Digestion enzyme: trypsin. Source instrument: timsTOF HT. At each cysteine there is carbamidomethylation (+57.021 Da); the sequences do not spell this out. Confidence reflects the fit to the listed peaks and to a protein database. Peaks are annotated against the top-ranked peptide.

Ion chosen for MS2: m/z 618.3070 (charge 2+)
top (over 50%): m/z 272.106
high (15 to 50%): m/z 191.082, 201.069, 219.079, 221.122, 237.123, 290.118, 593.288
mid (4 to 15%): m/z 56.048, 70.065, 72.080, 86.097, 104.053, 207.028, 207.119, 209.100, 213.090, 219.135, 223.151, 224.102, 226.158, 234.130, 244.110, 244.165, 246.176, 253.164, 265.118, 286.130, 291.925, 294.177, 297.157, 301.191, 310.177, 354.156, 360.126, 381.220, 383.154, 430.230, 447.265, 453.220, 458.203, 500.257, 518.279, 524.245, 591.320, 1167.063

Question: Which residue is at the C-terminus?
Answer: Lysine, i.e. K.

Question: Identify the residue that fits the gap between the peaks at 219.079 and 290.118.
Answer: The separation is 71.039, consistent with alanine (A) at residue mass 71.037.

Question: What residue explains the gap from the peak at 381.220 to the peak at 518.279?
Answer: gap=137.059; residue=histidine (H); residue mass=137.059

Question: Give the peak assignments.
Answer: 86.097 = imm(L/I), 104.053 = imm(M), 191.082 = a2, 201.069 = b2-H2O, 219.079 = b2, 272.106 = b3-H2O, 290.118 = b3, 310.177 = y2, 381.220 = y3, 500.257 = y9-H2O^2, 518.279 = y4

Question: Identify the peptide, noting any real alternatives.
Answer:
1) MSALSDLHAYK	very high, 99%

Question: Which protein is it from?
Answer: Hemoglobin subunit alpha (HBA, P07405, Felis catus), residues 80 to 90; it is shared, with other genes numbering 2.

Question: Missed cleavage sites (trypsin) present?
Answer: Zero missed sites.

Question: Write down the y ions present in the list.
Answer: y2, y3 and y4.

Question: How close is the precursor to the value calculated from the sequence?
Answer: That is an error of -1.7 ppm, since the calculated m/z is 618.3081.